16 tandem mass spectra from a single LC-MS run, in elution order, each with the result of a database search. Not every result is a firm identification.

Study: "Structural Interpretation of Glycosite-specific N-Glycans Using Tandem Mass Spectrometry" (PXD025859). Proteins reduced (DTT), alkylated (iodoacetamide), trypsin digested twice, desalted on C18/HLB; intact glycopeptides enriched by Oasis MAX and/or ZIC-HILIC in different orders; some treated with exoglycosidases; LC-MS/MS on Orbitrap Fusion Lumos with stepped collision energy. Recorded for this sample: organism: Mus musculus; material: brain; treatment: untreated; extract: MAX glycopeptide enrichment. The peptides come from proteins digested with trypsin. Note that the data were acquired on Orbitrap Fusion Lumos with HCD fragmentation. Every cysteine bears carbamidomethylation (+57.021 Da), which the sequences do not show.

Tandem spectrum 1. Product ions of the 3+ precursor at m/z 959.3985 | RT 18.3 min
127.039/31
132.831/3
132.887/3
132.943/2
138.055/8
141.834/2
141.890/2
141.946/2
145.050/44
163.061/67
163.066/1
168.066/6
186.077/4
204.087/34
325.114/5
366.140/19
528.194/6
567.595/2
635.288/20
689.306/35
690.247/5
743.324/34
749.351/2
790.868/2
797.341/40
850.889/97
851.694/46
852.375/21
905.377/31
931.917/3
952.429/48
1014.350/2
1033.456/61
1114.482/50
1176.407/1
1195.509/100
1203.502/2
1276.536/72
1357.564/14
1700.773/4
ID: unidentified

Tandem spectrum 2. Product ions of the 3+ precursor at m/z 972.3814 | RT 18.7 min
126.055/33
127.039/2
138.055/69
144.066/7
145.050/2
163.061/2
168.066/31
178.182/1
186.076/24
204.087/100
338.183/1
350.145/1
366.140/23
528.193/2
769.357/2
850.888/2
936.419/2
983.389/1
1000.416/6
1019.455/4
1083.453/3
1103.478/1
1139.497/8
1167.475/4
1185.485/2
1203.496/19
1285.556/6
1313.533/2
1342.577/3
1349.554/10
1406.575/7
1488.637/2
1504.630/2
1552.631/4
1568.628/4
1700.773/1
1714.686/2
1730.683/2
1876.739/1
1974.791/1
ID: unidentified

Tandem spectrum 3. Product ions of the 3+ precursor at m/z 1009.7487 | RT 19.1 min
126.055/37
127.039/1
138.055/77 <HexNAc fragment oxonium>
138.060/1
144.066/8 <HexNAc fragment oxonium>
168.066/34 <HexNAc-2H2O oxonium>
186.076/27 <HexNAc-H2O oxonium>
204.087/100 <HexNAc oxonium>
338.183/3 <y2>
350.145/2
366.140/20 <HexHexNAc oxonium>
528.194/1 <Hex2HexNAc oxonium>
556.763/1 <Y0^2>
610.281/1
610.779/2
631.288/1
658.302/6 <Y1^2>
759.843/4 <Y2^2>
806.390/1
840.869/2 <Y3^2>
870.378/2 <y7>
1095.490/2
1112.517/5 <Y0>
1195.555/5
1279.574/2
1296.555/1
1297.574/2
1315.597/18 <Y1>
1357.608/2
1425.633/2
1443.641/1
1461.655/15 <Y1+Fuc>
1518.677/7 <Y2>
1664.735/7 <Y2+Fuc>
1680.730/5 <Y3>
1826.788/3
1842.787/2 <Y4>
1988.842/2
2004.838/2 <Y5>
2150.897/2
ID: KNASNMEYR carrying about 1915 Da of N-glycan of unsettled composition
Conf.: 0.90
Close rivals: n/a

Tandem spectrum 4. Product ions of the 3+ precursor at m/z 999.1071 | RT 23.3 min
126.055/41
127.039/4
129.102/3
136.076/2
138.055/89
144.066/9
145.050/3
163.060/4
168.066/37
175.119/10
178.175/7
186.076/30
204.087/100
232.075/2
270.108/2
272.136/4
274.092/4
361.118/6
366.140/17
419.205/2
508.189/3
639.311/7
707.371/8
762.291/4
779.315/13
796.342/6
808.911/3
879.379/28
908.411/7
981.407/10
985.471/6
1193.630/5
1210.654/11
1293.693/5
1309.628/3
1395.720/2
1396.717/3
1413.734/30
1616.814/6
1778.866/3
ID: unassigned

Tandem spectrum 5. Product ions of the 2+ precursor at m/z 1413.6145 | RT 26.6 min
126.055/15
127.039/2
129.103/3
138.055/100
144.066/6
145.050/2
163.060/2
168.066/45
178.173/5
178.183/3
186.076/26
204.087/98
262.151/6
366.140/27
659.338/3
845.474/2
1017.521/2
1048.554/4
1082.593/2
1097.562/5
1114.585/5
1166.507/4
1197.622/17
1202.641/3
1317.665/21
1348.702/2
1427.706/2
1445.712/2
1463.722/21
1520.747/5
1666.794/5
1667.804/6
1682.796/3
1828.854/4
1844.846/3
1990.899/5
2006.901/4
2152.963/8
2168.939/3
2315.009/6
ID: unidentified

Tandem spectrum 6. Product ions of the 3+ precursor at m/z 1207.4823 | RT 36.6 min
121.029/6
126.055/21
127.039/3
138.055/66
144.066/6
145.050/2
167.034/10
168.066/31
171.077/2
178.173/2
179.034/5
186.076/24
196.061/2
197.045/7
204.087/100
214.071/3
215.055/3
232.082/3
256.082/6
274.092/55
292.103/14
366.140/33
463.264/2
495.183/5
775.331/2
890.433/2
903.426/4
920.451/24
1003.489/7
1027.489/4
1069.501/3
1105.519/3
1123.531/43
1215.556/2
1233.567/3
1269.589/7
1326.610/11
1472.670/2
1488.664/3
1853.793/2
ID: none found

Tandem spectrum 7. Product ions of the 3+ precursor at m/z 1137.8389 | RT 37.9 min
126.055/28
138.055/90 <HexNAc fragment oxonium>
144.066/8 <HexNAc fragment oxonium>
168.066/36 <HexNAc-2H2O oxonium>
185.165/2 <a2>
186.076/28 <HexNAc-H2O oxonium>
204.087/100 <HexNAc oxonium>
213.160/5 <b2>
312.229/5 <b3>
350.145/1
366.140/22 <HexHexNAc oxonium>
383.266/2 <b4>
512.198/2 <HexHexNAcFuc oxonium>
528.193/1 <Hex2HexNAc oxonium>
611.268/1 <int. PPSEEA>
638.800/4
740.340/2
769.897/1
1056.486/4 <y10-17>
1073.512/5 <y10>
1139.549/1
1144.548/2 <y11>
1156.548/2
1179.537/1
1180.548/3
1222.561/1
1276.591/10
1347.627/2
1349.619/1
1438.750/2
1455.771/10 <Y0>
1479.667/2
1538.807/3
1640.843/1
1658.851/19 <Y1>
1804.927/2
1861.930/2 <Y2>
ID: VLVAPPSEEANTTK with an N-glycan of about 1956 Da, composition not settled
Conf.: 0.90
Close rivals: n/a

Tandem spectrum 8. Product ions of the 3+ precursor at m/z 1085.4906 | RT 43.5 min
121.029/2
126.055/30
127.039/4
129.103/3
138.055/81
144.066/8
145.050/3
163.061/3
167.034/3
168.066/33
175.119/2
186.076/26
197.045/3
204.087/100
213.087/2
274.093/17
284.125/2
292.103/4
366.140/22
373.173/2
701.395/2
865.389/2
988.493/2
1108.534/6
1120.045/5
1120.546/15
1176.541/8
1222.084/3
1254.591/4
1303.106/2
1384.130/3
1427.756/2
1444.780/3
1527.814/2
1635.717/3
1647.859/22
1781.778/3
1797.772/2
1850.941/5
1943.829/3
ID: not identified

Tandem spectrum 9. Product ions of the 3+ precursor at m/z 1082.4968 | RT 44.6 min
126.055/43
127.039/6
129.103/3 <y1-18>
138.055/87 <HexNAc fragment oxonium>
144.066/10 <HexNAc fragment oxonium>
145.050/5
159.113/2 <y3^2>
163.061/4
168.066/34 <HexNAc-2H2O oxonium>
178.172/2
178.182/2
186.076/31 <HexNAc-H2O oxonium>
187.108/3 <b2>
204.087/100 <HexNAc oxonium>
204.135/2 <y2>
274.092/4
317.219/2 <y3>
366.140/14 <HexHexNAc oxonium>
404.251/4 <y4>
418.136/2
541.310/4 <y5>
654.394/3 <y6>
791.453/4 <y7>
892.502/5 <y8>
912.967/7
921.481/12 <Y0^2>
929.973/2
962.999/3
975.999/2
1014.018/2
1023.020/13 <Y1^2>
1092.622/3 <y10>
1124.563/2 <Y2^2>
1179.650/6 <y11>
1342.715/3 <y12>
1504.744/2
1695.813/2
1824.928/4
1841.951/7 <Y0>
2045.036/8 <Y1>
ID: SVAQNYSSITHLHSIGK, glycosylated (about 1404 Da of glycan, composition uncertain)
Conf.: 0.90
Close rivals: n/a

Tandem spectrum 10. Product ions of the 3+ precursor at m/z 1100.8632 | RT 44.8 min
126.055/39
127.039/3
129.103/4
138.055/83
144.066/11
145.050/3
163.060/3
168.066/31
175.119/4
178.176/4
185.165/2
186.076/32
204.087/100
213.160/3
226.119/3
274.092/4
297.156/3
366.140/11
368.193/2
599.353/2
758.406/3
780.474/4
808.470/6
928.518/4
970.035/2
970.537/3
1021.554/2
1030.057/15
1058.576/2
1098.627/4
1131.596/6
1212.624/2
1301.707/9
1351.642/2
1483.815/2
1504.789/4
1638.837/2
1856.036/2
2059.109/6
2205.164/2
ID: unknown

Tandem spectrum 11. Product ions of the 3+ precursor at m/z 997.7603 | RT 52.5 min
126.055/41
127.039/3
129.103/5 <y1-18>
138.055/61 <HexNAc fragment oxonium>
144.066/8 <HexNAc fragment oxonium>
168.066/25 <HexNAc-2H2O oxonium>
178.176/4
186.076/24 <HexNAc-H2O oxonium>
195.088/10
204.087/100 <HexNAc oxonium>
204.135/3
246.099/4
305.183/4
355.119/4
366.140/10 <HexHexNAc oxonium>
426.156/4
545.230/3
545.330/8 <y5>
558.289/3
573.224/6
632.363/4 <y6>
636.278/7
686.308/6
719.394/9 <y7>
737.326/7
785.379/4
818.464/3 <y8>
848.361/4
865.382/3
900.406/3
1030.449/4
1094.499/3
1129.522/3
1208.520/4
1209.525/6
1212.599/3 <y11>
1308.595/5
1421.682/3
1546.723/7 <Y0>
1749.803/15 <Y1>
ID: GNYSCFVSSPSITK carrying about 1445 Da of N-glycan of unsettled composition
Conf.: 0.90
Close rivals: n/a

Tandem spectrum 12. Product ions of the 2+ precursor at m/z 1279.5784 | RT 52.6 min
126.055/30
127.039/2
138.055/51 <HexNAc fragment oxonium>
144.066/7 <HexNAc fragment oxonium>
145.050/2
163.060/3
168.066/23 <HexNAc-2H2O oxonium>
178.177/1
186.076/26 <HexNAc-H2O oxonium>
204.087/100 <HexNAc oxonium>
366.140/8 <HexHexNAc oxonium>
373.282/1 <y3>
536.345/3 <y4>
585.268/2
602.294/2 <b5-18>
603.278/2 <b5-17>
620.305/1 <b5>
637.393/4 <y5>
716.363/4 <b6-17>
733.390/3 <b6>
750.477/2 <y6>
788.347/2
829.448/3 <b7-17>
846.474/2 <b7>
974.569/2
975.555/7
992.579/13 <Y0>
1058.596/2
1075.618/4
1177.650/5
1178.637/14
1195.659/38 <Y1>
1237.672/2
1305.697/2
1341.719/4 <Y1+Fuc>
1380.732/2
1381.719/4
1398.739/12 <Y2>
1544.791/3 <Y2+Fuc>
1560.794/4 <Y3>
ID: QN[Glycan:HexNAc3Hex5Fuc1]ITYLLK
Conf.: 0.90
Close rivals: n/a

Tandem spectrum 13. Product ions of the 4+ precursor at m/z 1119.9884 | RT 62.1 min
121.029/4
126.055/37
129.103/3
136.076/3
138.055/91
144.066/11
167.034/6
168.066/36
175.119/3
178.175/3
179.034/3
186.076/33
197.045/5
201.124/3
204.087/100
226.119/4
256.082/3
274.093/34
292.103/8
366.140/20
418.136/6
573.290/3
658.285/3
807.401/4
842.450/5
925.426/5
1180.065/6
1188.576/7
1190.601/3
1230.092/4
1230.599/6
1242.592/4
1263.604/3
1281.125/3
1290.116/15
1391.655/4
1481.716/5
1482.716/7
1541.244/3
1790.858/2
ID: unknown

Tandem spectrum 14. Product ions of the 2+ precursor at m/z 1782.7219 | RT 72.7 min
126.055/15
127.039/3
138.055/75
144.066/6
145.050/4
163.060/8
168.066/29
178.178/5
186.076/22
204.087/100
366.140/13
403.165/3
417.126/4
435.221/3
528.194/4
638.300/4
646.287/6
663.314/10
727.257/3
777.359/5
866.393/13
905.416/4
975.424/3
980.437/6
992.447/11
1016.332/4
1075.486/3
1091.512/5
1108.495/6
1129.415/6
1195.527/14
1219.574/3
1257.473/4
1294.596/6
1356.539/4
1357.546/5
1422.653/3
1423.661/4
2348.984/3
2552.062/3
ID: unidentified

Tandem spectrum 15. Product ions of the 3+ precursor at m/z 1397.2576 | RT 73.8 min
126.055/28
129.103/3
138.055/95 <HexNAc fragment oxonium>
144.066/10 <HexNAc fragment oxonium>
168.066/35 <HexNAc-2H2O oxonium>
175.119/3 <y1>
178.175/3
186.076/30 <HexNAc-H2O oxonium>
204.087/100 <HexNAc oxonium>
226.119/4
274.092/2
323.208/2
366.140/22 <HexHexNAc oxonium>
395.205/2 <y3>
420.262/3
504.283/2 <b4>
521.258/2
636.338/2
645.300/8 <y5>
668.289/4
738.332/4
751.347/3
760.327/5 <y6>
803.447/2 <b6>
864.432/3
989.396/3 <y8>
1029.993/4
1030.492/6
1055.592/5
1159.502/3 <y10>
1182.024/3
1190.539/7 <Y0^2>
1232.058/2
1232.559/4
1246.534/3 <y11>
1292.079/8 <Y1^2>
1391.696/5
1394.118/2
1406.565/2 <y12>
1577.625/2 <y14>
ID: FKLDWLGNCSGLNDDSYGYR plus an N-glycan near 1810 Da; its composition is open
Conf.: 0.90
Close rivals: n/a

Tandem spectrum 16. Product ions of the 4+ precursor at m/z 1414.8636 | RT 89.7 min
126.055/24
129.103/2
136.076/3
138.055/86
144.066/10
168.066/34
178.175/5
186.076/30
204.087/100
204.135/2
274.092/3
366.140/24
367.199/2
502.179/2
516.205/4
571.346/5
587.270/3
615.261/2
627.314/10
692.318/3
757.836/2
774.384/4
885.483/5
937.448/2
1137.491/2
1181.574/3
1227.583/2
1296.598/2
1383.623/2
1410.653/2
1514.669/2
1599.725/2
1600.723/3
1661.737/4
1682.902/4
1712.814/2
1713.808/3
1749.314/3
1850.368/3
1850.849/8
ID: unidentified